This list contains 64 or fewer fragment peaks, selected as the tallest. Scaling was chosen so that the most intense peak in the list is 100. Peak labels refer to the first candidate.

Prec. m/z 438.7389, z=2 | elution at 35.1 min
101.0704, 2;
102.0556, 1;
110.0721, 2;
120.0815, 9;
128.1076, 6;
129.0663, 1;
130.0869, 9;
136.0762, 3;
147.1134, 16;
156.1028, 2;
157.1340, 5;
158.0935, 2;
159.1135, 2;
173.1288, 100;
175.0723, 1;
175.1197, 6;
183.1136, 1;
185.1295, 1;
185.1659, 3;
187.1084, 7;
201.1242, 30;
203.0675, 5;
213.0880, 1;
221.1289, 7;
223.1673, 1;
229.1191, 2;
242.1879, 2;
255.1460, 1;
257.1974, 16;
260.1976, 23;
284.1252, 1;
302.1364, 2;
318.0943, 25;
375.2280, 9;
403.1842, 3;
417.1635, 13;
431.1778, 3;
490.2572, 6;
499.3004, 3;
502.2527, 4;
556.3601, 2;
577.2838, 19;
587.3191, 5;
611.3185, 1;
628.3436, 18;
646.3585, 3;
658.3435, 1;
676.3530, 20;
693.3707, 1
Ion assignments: y1 +K (147.1134); y2 +L (260.1976); y3 +D (375.2280); y4 +D (490.2572); y5 +S (577.2838); y6 +V (676.3530); b2 +SL (201.1242); b5 +VSD (502.2527); y1-NH3 (130.0869); y2-H2O (242.1879); y6-H2O (658.3435); b2-H2O (183.1136); a2 (173.1288); internal VS-CO (159.1135); internal SD-CO (175.0723); internal VS (187.1084); internal SD (203.0675); internal DL (229.1191); internal VSD-H2O (284.1252); internal VSD (302.1364); internal SDD (318.0943); internal VSDD (417.1635); internal SDDL (431.1778)
Potential peptides:
  SLVSDDLK	0.99
Calculated mass: 875.4600 Da; Precursor mass error: +3.7 ppm; Share of listed intensity explained: 74%; Bonds covered: 6 of 7; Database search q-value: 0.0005; Observed mass: 875.463 Da; Stretches of unproven order: S1-L2

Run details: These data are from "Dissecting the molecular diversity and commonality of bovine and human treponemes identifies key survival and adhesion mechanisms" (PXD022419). Enzymatic digestion was performed using trypsin. The measurements were made on Q Exactive.